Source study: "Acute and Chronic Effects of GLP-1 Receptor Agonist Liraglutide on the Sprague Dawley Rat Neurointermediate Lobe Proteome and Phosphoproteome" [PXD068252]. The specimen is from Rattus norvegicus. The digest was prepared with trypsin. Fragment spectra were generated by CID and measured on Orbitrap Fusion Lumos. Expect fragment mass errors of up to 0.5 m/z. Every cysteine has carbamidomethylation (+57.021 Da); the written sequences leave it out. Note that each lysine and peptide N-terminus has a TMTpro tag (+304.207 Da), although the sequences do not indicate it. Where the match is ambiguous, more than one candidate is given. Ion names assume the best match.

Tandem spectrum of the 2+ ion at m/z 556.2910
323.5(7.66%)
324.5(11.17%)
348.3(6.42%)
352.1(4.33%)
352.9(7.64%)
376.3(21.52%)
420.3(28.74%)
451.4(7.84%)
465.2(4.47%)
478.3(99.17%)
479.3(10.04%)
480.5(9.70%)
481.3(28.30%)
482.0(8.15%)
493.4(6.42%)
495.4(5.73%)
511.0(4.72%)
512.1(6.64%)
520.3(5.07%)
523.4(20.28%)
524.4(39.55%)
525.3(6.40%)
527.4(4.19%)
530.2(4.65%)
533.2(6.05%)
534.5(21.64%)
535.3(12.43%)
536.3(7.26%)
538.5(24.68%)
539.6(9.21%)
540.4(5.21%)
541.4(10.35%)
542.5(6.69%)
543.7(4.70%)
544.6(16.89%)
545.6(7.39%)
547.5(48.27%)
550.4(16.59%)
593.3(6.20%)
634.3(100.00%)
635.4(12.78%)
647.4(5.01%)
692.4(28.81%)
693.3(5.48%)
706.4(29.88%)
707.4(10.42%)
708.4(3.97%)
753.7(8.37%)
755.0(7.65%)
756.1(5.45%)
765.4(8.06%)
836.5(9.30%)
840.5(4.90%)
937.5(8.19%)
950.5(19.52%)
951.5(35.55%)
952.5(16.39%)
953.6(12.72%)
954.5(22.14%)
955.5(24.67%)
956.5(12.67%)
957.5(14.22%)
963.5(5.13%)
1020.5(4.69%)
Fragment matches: [(478.3, "y4"), (593.3, "y5"), (692.4, "y6"), (420.3, "b1"), (634.3, "b3"), (765.4, "b4"), (836.5, "b5"), (937.5, "b6"), (547.5, "parent-H2O(2+)"), (479.3, "y4 13C"), (635.4, "b3 13C"), (693.3, "y6 13C")]
Leading candidate: DVDMATR (98%)
PTMs: only the fixed ones; Monoisotopic mass: 1110.5664 Da; Precursor error: +0.9 ppm; Backbone bonds with an ion: 6 of 6; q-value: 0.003; Taxon: Rattus norvegicus; Neutral mass: 1110.567 Da; Residues whose order the peaks leave open: none